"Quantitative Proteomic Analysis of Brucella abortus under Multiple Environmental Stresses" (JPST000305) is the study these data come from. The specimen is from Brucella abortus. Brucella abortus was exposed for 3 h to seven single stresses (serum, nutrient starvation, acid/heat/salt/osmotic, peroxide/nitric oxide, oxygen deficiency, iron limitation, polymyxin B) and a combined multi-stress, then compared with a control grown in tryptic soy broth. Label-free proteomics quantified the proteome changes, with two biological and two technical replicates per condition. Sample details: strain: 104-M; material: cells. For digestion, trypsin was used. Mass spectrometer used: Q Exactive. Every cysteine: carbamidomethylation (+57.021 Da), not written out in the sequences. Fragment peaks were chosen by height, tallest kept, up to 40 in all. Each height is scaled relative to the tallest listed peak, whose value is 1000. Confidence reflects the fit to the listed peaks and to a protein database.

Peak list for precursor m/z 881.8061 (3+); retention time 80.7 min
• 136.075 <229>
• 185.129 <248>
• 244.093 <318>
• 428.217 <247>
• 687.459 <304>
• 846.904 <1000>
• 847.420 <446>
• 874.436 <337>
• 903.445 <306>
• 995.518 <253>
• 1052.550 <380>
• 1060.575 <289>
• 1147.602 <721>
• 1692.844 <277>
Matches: {"ALQDIIAILGMDELSEEDKLTVAR": "high, 90%"}
Modified residues: none
Chemical formula: C114H195N29O40S
Theoretical neutral mass: 2642.3837 Da
Precursor error: +4.8 ppm
Explained intensity: 74%
Backbone bonds with an ion: 8 of 23
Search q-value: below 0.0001
Observed mass: 2642.396 Da
Fragment annotation: 846.90 y15^2+, 1147.60 y10, 244.09 internal QD, 903.45 y16^2+, 687.46 y6, 1060.58 y9, 1692.84 y15, 995.52 y18^2+, 185.13 b2, 428.22 b4